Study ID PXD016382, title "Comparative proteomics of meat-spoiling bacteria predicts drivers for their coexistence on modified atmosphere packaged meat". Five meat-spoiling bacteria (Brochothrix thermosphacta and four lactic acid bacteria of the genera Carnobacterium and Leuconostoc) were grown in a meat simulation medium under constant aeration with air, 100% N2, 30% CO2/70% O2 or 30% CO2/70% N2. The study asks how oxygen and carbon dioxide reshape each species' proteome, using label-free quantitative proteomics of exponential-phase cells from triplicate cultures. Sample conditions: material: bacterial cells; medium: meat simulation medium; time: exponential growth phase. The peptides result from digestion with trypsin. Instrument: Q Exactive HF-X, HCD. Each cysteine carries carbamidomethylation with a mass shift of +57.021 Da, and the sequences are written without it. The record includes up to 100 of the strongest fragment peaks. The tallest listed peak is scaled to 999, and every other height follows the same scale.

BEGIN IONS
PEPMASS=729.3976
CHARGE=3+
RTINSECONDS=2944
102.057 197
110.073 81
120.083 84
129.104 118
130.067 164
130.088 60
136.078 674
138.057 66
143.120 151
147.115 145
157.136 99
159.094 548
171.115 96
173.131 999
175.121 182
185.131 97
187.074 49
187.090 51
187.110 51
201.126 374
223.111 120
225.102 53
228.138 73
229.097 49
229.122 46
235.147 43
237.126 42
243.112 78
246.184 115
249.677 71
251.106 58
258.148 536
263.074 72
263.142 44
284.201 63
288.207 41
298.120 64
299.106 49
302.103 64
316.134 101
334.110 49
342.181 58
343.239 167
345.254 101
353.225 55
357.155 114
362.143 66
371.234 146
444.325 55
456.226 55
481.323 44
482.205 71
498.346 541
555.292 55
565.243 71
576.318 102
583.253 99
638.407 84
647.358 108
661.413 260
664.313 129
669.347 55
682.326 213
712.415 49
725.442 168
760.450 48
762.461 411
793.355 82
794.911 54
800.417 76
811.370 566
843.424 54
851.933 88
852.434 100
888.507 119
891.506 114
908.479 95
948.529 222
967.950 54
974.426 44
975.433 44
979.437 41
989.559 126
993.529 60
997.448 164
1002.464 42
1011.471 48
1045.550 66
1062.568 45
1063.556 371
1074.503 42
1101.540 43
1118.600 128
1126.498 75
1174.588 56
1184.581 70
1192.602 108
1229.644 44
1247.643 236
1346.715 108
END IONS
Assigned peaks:
173.131  y_3(2+)
136.078  imm(Y)
258.148  b_3
201.126  b_2
1247.643  y_11
102.057  imm(E)
725.442  y_7
343.239  a_4
371.234  b_4
147.115  y_1
1118.600  y_10
989.559  y_9
888.507  y_8
129.104  y_1-H2O
246.184  y_2
357.155  int(NNQ)
1346.715  y_12
345.254  y_3
852.434  y_15(2+) M+1
908.479  y_16(2+)
851.933  y_15(2+)
638.407  y_6
110.073  imm(H)
284.201  int(LGL)
993.529  y_18(2+)
130.088  y_1-NH3
342.181  int(LNN)
444.325  y_4
456.226  int(NNQV)
353.225  b_4-H2O
843.424  y_15-NH3(2+)
794.911  y_14(2+)
712.415  b_7
1229.644  y_11-H2O
Candidates, best first:
- SLGLLNNQVEETYSGHVVVK, probability 0.99
Mass error: +15.1 ppm
Explained intensity: 43%
Cleavages seen: 17 of 19
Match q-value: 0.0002
Measured neutral mass: 2185.171 Da
Order not shown by the fragments: S1-L2, G15-H16